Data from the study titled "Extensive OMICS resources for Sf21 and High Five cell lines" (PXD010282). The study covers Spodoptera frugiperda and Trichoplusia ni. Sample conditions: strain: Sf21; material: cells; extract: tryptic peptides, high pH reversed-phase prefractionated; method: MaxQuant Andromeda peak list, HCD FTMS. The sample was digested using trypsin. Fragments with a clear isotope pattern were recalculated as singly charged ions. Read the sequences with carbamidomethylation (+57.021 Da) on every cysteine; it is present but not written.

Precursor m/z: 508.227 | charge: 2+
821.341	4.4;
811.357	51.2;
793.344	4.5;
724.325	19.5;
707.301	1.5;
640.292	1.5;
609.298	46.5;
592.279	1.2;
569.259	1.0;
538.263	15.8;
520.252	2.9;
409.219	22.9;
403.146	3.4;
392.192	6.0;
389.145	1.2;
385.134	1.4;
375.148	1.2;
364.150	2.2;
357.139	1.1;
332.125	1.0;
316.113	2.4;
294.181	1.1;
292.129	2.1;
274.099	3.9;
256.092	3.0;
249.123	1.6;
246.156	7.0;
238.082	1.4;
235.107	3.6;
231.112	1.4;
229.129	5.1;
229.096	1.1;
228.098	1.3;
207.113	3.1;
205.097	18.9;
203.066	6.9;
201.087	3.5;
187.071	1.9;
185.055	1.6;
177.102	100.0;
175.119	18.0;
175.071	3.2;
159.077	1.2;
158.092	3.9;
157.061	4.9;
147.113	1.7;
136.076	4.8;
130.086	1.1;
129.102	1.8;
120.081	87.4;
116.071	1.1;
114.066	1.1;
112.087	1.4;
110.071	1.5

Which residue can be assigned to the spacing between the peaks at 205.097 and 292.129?
Difference 87.032, in line with serine (S) (residue mass 87.032).

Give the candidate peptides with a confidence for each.
GFSDAEYAR, confident, 99%

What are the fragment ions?
  175.12 y1
  246.16 y2
  409.22 y3
  538.26 y4
  609.30 y5
  724.33 y6
  811.36 y7
  205.10 b2
  292.13 b3
  158.09 y1-NH3
  229.13 y2-NH3
  392.19 y3-NH3
  520.25 y4-H2O
  707.30 y6-NH3
  793.34 y7-H2O
  389.15 b4-H2O
  177.10 a2
  159.08 internal-DA-CO
  175.07 internal-SD-CO
  185.06 internal-SD-H2O
  187.07 internal-DA
  201.09 internal-AE
  203.07 internal-SD
  207.11 internal-FS-CO
  235.11 internal-FS
  316.11 internal-DAE
  364.15 internal-AEY
  403.15 internal-SDAE
  112.09 Imm-R-NH3
  120.08 Imm-F
  136.08 Imm-Y

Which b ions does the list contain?
b2 and b3.